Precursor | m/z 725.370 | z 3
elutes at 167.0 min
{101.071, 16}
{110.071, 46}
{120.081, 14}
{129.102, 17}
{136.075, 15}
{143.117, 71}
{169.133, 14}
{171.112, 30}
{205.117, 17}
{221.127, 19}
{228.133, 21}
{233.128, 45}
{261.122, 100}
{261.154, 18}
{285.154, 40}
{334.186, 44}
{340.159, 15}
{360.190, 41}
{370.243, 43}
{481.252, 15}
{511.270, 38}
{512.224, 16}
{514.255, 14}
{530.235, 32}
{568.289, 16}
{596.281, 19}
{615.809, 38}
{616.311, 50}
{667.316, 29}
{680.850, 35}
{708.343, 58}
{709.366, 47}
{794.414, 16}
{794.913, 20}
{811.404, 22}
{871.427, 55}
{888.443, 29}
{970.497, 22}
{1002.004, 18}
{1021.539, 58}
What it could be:
  GLGGIGMGLGPGGQPIDANHLNK as its M+1 isotope, probability 0.90
Calculated mass: 2172.1110 Da
Bond coverage: 10 of 22
Organism: Homo sapiens
Labelled peaks:
{101.071, 16} = immonium Q
{110.071, 46} = immonium H
{120.081, 14} = unassigned
{129.102, 17} = y1-H2O
{136.075, 15} = unassigned
{143.117, 71} = a2
{169.133, 14} = unassigned
{171.112, 30} = b2
{205.117, 17} = unassigned
{221.127, 19} = unassigned
{228.133, 21} = b3
{233.128, 45} = unassigned
{261.122, 100} = unassigned
{261.154, 18} = y2
{285.154, 40} = b4
{334.186, 44} = unassigned
{340.159, 15} = internal-PGGQ
{360.190, 41} = unassigned
{370.243, 43} = unassigned
{481.252, 15} = unassigned
{511.270, 38} = y9++
{512.224, 16} = unassigned
{514.255, 14} = unassigned
{530.235, 32} = unassigned
{568.289, 16} = b7-H2O
{596.281, 19} = unassigned
{615.809, 38} = unassigned
{616.311, 50} = unassigned
{667.316, 29} = unassigned
{680.850, 35} = y13++
{708.343, 58} = unassigned
{709.366, 47} = y14++
{794.414, 16} = y16++
{794.913, 20} = y16++ 13C
{811.404, 22} = y7
{871.427, 55} = unassigned
{888.443, 29} = y18++
{970.497, 22} = unassigned
{1002.004, 18} = y21++
{1021.539, 58} = y9

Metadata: The biological source of the sample is Homo sapiens. The fragments were produced by HCD.